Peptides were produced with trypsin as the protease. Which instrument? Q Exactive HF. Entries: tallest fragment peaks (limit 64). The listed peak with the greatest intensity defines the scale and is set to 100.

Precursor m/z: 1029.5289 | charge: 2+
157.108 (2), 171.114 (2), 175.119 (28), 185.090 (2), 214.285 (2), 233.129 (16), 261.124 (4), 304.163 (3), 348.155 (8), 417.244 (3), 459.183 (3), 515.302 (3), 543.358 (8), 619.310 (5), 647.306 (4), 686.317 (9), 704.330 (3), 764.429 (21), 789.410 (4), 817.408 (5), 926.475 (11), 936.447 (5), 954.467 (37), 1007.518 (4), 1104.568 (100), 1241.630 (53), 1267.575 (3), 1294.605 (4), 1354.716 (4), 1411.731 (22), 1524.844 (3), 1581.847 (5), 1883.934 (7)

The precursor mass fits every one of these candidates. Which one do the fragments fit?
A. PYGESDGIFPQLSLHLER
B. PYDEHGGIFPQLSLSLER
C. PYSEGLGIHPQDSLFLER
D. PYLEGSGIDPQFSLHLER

Choose C, PYSEGLGIHPQDSLFLER.

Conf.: 90%
Peak assignments: 157.108 (y1-H2O) | 171.114 (internal-GL) | 175.119 (y1) | 233.129 (a2) | 261.124 (b2) | 304.163 (y2) | 348.155 (b3) | 417.244 (y3) | 459.183 (b4-H2O) | 619.310 (a6) | 647.306 (b6) | 686.317 (b7-H2O) | 704.330 (b7) | 764.429 (y6) | 789.410 (a8) | 817.408 (b8) | 926.475 (a9) | 936.447 (b9-H2O) | 954.467 (b9) | 1007.518 (y8) | 1104.568 (y9) | 1241.630 (y10) | 1294.605 (b12) | 1354.716 (y11) | 1411.731 (y12) | 1524.844 (y13) | 1581.847 (y14) | 1883.934 (b17)